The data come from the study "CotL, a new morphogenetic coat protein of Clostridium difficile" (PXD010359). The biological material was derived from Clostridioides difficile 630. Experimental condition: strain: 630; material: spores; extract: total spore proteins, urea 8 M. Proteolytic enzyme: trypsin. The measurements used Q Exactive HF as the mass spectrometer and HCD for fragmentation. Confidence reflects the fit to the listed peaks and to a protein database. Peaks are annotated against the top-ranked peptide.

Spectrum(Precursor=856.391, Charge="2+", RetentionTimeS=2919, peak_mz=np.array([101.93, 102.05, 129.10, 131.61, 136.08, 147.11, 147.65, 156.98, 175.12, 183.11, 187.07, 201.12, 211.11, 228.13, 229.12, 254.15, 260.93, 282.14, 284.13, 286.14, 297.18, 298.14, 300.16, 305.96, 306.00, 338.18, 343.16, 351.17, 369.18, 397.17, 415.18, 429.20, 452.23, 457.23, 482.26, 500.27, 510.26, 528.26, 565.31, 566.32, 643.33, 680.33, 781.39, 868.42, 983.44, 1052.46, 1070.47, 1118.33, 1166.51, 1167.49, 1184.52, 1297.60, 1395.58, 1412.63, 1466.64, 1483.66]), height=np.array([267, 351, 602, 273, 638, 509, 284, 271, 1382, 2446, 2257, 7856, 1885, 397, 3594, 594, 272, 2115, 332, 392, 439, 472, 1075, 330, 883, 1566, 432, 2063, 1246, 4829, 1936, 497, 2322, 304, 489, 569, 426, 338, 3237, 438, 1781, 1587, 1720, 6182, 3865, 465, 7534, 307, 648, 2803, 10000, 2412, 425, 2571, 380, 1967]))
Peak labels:
* 175.12 = y1 +R
* 338.18 = y2 +Y
* 452.23 = y3 +N
* 565.31 = y4 +L
* 680.33 = y5 +D
* 781.39 = y6 +T
* 868.42 = y7 +S
* 983.44 = y8 +D
* 1070.47 = y9 +S
* 1184.52 = y10 +N
* 1297.60 = y11 +L
* 1412.63 = y12 +D
* 1483.66 = y13 +A
* 229.12 = b2 +EV
* 300.16 = b3 +A
* 415.18 = b4 +D
* 528.26 = b5 +L
* 1052.46 = y9-H2O
* 1166.51 = y10-H2O
* 1167.49 = y10-NH3
* 1466.64 = y13-NH3
* 211.11 = b2-H2O
* 282.14 = b3-H2O
* 397.17 = b4-H2O
* 510.26 = b5-H2O
* 102.05 = a1
* 201.12 = a2
* 500.27 = a5
* 187.07 = int. AD
* 228.13 = int. LN
* 286.14 = int. VAD
* 343.16 = int. DLN
* 136.08 = immonium Y
Likeliest peptide: EVADLNSDSTDLNYR [99%]
PTMs: none
Formula: C70H110N20O30
Monoisotopic mass: 1710.7697 Da
Intensity explained: 84%
Bond coverage: 13 of 14
From protein: Chromosomal replication initiator protein DnaA (dnaA, Q18C85)
Organism: Clostridioides difficile
Measured neutral mass: 1710.767 Da
Residues whose order the peaks leave open: E1-V2